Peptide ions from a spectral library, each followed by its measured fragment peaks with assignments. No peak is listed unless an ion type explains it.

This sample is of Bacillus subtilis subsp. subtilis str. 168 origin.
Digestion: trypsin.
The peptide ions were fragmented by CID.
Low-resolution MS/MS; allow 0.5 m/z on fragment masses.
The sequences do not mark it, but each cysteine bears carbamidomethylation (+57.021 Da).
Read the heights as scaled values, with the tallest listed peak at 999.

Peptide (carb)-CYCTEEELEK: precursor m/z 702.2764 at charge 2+
'367.15','112' b2+
'518.30','104' y4+
'600.15','297' a4+
'629.54','97' y5-H2O+
'647.78','999' y5+
'693.20','686' precursor-H2O++
'776.51','98' y6+
'877.41','213' y7+
'997.55','82' b7-H2O+
'1015.50','133' b7+
'1037.60','140' y8+
'1182.60','82' y9-H2O+
'1200.54','430' y9+
'1257.64','306' b9+
Probability correct: 90%

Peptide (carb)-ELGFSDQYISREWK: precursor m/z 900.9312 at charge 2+
'333.24','206' y2+
'343.27','99' b3+
'555.34','96' y8++
'705.46','280' y5+
'706.45','80' y5+ 13C
'729.96','73' y11++
'758.67','243' y12++
'815.15','999' y13++
'818.55','244' y6+
'819.63','62' y6+ 13C
'981.73','188' y7+
'982.66','81' y7+ 13C
'1092.74','115' y8-NH3+
'1109.69','393' y8+
'1110.67','183' y8+ 13C
'1451.72','397' b12-NH3+
'1452.80','145' b12-NH3+ 13C
'1468.82','221' b12+
'1469.85','122' b12+ 13C
'1515.76','72' y12+
'1654.93','163' b13+
'1655.88','100' b13+ 13C
Probability correct: 85%